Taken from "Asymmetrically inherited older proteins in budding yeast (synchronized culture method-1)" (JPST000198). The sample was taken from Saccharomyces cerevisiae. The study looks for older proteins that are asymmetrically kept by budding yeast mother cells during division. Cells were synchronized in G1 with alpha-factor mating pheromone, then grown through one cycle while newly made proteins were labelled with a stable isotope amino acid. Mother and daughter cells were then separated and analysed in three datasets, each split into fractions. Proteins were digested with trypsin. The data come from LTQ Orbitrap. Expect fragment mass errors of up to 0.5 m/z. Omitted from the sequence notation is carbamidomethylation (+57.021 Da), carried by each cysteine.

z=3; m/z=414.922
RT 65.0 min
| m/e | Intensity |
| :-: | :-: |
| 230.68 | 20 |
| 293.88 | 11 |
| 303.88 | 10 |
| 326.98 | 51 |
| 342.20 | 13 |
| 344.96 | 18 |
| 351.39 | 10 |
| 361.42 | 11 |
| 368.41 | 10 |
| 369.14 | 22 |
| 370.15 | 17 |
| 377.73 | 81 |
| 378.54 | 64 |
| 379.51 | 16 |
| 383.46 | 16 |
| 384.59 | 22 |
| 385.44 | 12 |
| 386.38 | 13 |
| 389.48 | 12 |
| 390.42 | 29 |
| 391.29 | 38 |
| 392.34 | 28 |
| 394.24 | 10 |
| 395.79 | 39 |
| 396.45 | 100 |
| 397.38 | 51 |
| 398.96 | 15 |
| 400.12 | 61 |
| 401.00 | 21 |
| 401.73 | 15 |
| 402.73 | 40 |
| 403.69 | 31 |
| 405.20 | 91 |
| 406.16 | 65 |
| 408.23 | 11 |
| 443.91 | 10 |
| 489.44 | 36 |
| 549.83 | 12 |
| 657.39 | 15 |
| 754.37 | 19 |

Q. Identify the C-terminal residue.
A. The residue is lysine (K).

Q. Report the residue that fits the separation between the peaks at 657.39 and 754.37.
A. Subtraction gives 96.98, which matches the residue mass of proline (P) (97.05).

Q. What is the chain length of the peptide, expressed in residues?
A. 11 residues.

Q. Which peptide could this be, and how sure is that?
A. SGK[Label:13C(6)]PLPDYLIK[Label:13C(6)] - secure, 98%

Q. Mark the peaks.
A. y_5 (657.39), y_6 (754.37), y_6++ (377.73), y_9++ (549.83), b_6++ (293.88), b_7++ (351.39), b_5 or b_9++ (489.44)

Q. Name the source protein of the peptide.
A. Protein TBF1 (TBF1, Q02457), residues 470 to 480.